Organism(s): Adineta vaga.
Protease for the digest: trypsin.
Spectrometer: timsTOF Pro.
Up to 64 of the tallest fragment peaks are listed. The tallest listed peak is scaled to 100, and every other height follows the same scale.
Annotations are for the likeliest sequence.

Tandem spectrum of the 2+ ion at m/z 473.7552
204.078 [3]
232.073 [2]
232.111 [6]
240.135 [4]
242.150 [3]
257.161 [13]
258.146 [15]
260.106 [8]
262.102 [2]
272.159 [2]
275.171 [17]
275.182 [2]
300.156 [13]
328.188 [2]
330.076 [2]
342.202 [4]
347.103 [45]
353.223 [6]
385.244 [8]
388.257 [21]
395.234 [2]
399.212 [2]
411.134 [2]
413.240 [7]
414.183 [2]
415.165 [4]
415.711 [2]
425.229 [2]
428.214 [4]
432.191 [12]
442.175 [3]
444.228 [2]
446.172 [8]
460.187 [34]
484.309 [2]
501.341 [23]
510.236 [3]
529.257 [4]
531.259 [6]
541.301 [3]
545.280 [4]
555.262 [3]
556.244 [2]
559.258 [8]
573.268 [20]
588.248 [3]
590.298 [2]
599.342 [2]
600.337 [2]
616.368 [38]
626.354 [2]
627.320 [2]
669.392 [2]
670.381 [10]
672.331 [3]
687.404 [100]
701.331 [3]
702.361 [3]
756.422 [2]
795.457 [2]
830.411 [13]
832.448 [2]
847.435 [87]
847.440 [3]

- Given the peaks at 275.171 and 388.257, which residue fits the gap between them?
  gap=113.086; residue=leucine or isoleucine (L/I); residue mass=113.084

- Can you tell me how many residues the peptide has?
  8 residues long.

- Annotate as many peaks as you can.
  275.171 → y2
388.257 → y3
501.341 → y4
616.368 → y5
687.404 → y6
847.435 → y7
260.106 → b2
446.172 → b4
559.258 → b5
257.161 → y2-18
258.146 → y2-17
484.309 → y4-17
599.342 → y5-17
669.392 → y6-18
670.381 → y6-17
830.411 → y7-17
415.711 → y7-17^2
232.111 → a2
531.259 → a5
242.150 → internal-IQ
300.156 → internal-ADL
342.202 → internal-DLI
347.103 → internal-C(+57.02)AD
413.240 → internal-ADLI
460.187 → internal-C(+57.02)ADL

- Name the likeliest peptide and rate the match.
  VC(+57.02)ADLIQK
Match probability: 0.99
Runners-up: none found